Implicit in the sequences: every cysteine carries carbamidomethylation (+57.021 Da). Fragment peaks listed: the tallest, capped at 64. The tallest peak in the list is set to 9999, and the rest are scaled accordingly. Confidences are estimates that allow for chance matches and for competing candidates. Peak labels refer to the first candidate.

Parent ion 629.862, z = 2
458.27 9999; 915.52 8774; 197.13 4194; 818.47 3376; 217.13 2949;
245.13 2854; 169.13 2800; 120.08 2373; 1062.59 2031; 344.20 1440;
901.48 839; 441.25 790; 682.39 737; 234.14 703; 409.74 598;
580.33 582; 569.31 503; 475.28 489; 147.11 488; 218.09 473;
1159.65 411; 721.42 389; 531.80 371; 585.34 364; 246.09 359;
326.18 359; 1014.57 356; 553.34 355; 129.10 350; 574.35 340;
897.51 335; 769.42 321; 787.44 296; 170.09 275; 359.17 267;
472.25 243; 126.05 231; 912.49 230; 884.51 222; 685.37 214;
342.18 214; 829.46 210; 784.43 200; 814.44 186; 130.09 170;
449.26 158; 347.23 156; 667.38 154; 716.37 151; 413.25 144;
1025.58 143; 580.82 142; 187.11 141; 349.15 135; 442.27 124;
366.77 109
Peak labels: 147.11 is y1 +K | 234.14 is y2 +S | 347.23 is y3 +I | 475.28 is y4 +Q | 574.35 is y5 +V | 721.42 is y6 +F | 818.47 is y7 +P | 409.74 is y7++ | 915.52 is y8 +P | 458.27 is y8++ | 1062.59 is y9 +F | 531.80 is y9++ | 1159.65 is y10 +P | 580.33 is y10++ | 197.13 is b2 +VP | 344.20 is b3 +F | 441.25 is b4 +P | 685.37 is b6 +PF | 784.43 is b7 +V | 912.49 is b8 +Q | 1025.58 is b9 +I | 129.10 is y1-H2O | 130.09 is y1-NH3 | 897.51 is y8-H2O | 449.26 is y8-H2O++ | 326.18 is b3-H2O | 169.13 is a2 | 413.25 is a4 | 217.13 is internal-PF-CO | 245.13 is internal-PF | 342.18 is internal-PFP | 472.25 is internal-PFVQ | 569.31 is internal-PPFVQ | 585.34 is internal-PFVQI | 682.39 is internal-PPFVQI | 120.08 is Imm-F
Peptide candidates:
1. VPFPPFVQISK - 99%
Molecular formula: C63H95N13O14
Share of listed intensity explained: 90%
Backbone bonds with an ion: 10 of 10
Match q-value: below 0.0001
Protein: Mitotic checkpoint protein bub-3 (bub-3, Q9XWH0)
Residues: 18-28

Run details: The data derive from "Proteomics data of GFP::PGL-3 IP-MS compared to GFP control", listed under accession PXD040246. Organism(s): Caenorhabditis elegans. Sample details: material: embryos; treatment: heat stress (26 °C); extract: GFP-Trap immunoprecipitation. Peptides were generated by digestion with trypsin. For these measurements the instrument was Orbitrap Exploris 480 and fragmentation was done by HCD.